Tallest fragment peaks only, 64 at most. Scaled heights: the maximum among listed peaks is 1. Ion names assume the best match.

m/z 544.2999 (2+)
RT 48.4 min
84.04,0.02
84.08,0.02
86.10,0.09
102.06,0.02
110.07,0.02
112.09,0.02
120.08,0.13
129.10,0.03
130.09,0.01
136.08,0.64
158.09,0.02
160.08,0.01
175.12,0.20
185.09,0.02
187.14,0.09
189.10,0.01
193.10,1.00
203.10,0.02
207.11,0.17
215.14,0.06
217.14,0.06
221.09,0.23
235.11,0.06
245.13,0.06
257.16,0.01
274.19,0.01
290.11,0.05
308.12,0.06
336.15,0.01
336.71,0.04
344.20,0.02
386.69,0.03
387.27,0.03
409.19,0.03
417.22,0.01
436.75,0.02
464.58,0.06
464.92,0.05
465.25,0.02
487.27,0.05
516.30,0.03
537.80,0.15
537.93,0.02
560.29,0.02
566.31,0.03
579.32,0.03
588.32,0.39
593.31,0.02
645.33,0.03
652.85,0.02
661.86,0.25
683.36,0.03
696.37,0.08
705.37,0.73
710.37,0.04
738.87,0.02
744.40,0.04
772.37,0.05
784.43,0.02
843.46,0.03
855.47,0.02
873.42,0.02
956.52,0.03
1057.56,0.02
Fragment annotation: 84.04: imm(E-H2O); 86.10: imm(L/I); 102.06: imm(E); 112.09: imm(R-NH3); 158.09: y_1-NH3; 175.12: y_1; 217.14: a_2; 245.13: b_2; 344.20: b_3; 417.22: y_4; 645.33: y_6; 744.40: y_7; 843.46: y_8
Call: MLVVEVANGR (90%)
Mods: none
Formula: C46H82N14O14S
Calculated monoisotopic mass: 1086.5856 Da
Error: -0.3 ppm
Intensity explained: 11%
Cleavages seen: 5 of 9
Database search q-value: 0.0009
Protein match: tRNA-splicing endonuclease subunit Sen34 (TSEN34, Q9BSV6)
Protein positions: 1-10
Taxon: Homo sapiens
Order not shown by the fragments: M1-L2, E5-V6, A7-G9

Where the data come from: Origin (species): Homo sapiens. Recorded for this sample: strain: HEK293; material: cell lysate; extract: GFP-Trap affinity pull-down. The proteins were cleaved with trypsin. Instrument: Q Exactive HF-X; fragmentation: HCD.